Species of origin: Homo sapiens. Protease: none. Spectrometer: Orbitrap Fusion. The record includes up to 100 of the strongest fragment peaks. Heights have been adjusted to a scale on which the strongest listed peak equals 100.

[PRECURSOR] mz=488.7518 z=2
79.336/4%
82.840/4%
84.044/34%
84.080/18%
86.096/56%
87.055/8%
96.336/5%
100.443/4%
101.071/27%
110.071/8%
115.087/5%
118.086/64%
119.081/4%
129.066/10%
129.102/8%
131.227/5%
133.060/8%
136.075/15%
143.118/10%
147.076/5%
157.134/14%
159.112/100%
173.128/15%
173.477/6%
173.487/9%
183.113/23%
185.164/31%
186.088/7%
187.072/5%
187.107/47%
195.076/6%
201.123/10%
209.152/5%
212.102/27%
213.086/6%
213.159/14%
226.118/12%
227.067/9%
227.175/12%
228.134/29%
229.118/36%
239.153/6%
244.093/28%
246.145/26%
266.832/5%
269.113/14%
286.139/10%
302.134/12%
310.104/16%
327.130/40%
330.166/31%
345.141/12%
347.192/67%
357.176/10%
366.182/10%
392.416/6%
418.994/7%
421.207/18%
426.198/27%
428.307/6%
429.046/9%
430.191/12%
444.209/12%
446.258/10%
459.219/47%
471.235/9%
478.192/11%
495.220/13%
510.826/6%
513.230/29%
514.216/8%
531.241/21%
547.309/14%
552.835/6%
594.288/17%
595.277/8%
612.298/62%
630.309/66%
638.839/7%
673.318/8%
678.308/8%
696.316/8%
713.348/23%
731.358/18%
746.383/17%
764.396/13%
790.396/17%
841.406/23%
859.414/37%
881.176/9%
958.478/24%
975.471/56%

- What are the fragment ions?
    118.086 y1 +V
  246.145 y2 +Q
  347.192 y3 +T
  446.258 y4 +V
  547.309 y5 +T
  790.396 y7 +DQ
  187.107 b2 +SV
  302.134 b3 +D
  430.191 b4 +Q
  531.241 b5 +T
  630.309 b6 +V
  731.358 b7 +T
  859.414 b8 +Q
  228.134 y2-H2O
  229.118 y2-NH3
  330.166 y3-NH3
  513.230 b5-H2O
  514.216 b5-NH3
  612.298 b6-H2O
  713.348 b7-H2O
  841.406 b8-H2O
  159.112 a2
  173.128 internal-TV-CO
  183.113 internal-TV-H2O
  201.123 internal-TV
  244.093 internal-DQ
  327.130 internal-DQT-H2O
  345.141 internal-DQT
  444.209 internal-VDQT
  84.044 imm Q-NH3
  101.071 imm Q

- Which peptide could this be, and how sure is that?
  1. SVDQTVTQV (0.99)

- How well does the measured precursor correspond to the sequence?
  The error is +1.8 ppm relative to the theoretical m/z of 488.7509.

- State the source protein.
  GATOR1 complex protein DEPDC5 (DEPDC5, O75140), residues 68 to 76.